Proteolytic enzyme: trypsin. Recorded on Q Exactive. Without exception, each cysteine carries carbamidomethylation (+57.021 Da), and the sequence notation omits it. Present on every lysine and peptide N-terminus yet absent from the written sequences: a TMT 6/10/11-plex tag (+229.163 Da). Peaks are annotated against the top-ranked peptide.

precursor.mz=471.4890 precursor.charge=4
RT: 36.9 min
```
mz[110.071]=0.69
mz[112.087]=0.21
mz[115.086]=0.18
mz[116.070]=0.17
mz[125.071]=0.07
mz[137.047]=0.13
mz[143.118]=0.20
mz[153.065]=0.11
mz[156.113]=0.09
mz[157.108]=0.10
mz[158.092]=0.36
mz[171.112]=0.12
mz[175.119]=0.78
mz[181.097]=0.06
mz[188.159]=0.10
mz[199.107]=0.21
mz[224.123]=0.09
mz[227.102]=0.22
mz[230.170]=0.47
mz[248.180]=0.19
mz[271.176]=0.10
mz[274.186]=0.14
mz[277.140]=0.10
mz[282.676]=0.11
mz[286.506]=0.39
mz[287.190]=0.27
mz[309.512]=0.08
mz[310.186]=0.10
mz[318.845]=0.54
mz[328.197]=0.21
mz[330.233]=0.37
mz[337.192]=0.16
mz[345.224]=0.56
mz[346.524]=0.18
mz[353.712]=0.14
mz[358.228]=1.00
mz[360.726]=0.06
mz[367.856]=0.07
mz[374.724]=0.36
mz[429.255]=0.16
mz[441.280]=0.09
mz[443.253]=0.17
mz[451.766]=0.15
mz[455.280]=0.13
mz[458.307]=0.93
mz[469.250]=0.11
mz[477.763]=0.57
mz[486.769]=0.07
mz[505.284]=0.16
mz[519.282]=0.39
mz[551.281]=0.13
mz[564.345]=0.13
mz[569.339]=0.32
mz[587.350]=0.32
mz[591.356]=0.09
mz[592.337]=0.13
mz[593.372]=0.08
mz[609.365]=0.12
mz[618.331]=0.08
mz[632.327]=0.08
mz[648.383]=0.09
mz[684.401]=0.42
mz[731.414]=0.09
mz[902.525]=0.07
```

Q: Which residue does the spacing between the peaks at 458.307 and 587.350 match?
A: Observed difference: 129.043. Matching residue: glutamate (E). Residue mass: 129.043.

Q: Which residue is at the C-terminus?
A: R, arginine.

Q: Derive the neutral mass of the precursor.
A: Neutral mass: 1881.927 Da; formula: (m/z − 1.00728) × 4.

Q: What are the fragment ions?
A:
  110.071 imm H
  112.087 imm R-NH3
  143.118 internal-LG-CO
  157.108 y1-H2O
  158.092 y1-NH3
  171.112 internal-LG
  175.119 y1
  199.107 internal-PE-CO
  227.102 internal-PE
  230.170 tag ion
  271.176 y2-NH3
  287.190 b1
  328.197 y3-NH3
  330.233 a2
  345.224 y3
  358.228 b2
  374.724 b5^2+
  441.280 y4-NH3
  443.253 b6^2+
  455.280 b3
  458.307 y4
  477.763 b7-H3PO4^2+
  551.281 b8-H3PO4^2+
  564.345 a4
  569.339 y5-H2O
  587.350 y5
  592.337 b4
  684.401 y6
  731.414 b5-NH3

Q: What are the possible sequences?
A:
- GAPHRHS[Phospho]M[Oxidation]PELGLR [99%]

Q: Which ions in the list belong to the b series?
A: b1, b2, b3, b4, b5 and b6.